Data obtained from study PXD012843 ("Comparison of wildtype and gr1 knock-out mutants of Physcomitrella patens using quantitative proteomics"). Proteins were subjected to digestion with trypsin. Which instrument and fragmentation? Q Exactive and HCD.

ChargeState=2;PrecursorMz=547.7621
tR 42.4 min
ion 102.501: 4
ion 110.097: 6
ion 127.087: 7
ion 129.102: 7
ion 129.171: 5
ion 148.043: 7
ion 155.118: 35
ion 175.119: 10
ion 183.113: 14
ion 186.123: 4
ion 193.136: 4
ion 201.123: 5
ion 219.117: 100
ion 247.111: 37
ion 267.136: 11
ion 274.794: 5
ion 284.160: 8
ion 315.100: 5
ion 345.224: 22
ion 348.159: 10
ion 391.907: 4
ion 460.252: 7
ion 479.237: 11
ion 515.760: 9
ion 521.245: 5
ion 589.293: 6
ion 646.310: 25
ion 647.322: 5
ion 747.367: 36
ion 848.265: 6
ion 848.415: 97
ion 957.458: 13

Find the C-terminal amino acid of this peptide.
R, that is, arginine.

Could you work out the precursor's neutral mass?
The calculation (m/z − 1.00728) × 2 returns 1093.510 Da.

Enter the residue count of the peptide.
Length: 10 residues.

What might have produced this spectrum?
M(+15.99)VTTGEDVAR
Confidence: high

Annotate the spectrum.
175.12 = y1 | 183.11 = b2-CH4SO | 201.12 = int VT | 219.12 = a2 | 247.11 = b2 | 284.16 = b3-CH4SO | 345.22 = y3 | 348.16 = b3 | 460.25 = y4 | 515.76 = precursor-CH4SO(2+) | 589.29 = y5 | 646.31 = y6 | 747.37 = y7 | 848.42 = y8